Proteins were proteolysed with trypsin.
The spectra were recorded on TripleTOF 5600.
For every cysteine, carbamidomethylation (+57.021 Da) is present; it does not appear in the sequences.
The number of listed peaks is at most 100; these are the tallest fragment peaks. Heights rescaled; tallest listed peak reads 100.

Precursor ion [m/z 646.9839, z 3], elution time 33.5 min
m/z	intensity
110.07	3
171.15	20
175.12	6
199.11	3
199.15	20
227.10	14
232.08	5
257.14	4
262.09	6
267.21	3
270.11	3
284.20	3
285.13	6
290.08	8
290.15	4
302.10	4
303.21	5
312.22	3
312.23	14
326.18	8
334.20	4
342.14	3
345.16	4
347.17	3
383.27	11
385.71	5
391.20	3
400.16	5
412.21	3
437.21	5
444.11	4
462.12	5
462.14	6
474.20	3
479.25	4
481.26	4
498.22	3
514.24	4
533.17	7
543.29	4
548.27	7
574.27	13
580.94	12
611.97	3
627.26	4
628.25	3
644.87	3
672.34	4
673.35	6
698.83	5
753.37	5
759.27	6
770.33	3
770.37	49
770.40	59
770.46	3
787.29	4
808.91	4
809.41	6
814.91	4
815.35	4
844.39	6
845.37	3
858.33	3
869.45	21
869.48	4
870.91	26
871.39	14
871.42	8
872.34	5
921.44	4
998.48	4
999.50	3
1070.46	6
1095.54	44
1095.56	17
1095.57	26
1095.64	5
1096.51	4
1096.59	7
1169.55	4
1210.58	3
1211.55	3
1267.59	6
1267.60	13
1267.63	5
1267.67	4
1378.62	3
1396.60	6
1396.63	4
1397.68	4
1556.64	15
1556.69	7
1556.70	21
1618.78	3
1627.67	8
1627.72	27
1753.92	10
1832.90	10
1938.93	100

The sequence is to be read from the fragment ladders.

Precursor at m/z 646.9839 and 3+, hence neutral mass 1937.930 Da.

y series | from C-terminus | start H2O + H+ (19.018):
y1 175.12: +156.10 = R
y3 437.21: +262.09 = a gap (could be D + F, or M + M, in either order)
y4 574.27: +137.06 = H
y5 673.35: +99.08 = V
y6 770.40: +97.05 = P
y7 869.48: +99.08 = V
y9 1095.56: +226.08 = a gap (could be E + P, in either order)
y10 1210.58: +115.02 = D
y11 1267.60: +57.02 = G
y12 1396.63: +129.03 = E
Step from the last y ion to MH+: 542.31 = residues left unassigned

b series from the N-terminal end, starting value H+ (1.007):
b2 199.15: +198.14 = a gap consistent with V + V
b3 312.23: +113.08 = L/I
b4 383.27: +71.04 = A
b5 543.29: +160.02 = C(+57.02)
b6 672.34: +129.05 = E
b8 844.39: +172.05 = a gap (could be D + G, in either order)
b(n) 1169.55: +325.16 = residues left unassigned

Reading, N- to C-terminus: <198.14>LACEGD<226.08>VPVH<262.09>R (unresolved stretches are given as masses). Each L may be isoleucine.

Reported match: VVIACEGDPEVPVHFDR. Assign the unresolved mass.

The gap of 198.14 is VV, calculated 198.137.
The gap of 226.08 is PE, calculated 226.095.
The gap of 262.09 is FD, calculated 262.095.
The whole peptide comes to 1937.931 Da, against 1937.930 measured.

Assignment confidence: 99%
Explained peaks: 110.07 [imm. H], 171.15 [a2], 175.12 [y1], 199.15 [b2], 284.20 [int VIA], 302.10 [int EGD], 312.23 [b3], 345.16 [int IAC], 383.27 [b4], 385.71 [y6++], 400.16 [int HFD], 437.21 [y3], 474.20 [int IACE], 481.26 [int PVHF], 543.29 [b5], 574.27 [y4], 580.94 [y15+++], 672.34 [b6], 673.35 [y5], 698.83 [y12++], 753.37 [y6-NH3], 770.33 [y13-NH3++], 770.40 [y6], 844.39 [b8], 869.48 [y7], 870.91 [y15++], 1070.46 [b10], 1095.56 [y9], 1169.55 [b11], 1210.58 [y10], 1267.60 [y11], 1378.62 [y12-H2O], 1396.63 [y12], 1556.69 [y13], 1627.72 [y14]